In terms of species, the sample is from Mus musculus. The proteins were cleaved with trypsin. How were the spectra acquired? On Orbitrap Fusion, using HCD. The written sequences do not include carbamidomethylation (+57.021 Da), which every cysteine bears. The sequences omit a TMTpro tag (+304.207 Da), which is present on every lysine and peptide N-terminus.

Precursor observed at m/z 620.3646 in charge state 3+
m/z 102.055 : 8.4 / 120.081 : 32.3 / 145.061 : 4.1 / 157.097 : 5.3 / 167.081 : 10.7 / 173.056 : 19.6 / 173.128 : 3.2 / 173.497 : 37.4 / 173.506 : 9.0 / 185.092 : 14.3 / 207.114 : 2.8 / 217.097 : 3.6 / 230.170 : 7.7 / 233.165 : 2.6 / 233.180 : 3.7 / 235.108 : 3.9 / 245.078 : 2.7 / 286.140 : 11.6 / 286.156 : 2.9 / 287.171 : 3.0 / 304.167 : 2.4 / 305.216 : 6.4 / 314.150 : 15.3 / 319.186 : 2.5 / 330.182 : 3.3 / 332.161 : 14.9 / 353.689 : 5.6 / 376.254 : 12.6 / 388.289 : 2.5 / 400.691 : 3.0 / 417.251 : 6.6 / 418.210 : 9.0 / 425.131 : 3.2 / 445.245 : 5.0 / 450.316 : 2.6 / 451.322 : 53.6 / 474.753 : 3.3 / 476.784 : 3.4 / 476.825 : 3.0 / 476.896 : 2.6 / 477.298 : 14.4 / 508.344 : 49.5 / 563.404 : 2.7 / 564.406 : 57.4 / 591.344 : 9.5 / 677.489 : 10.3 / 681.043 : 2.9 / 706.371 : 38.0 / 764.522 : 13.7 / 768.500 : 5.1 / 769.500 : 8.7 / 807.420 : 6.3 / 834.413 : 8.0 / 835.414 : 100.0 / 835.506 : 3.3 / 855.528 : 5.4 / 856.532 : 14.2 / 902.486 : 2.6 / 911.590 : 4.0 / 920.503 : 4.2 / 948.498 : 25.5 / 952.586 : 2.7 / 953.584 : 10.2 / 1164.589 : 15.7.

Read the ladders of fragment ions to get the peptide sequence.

The precursor has m/z 620.3646 and charge 3+, which gives a neutral mass of 1858.072 Da.

y ions, from the C-terminus, starting at water plus a proton (19.018):
y1 451.322: +432.304 = K(+304.21)
y2 564.406: +113.084 = L/I
y3 677.489: +113.083 = L/I
y4 764.522: +87.033 = S
y5 911.590: +147.068 = F
End of the y ladder to MH+: 947.49 = residues not identified by this step

We read the b series from the N-terminus, starting from a proton (1.007):
b1 376.254: +375.247 = A with the terminal +304.21
b2 477.298: +101.044 = T
b3 591.344: +114.046 = N
b4 706.371: +115.027 = D
b5 835.414: +129.043 = E
b6 948.498: +113.084 = L/I

This spectrum was matched to ATNDEIFSILK, which has a computed mass of 1858.070 Da. Caveat: nothing in these steps tells L from I.

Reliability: high, 99%
Annotated peaks: 102.055 -> immonium E, 120.081 -> immonium F, 207.114 -> internal FS-28, 217.097 -> internal FS-18, 235.108 -> internal FS, 245.078 -> internal DE, 305.216 -> intact tag, 376.254 -> b1, 451.322 -> y1, 477.298 -> b2, 564.406 -> y2, 591.344 -> b3, 677.489 -> y3, 706.371 -> b4, 764.522 -> y4, 807.420 -> a5, 835.414 -> b5, 911.590 -> y5, 920.503 -> a6, 948.498 -> b6, 1164.589 -> b8-18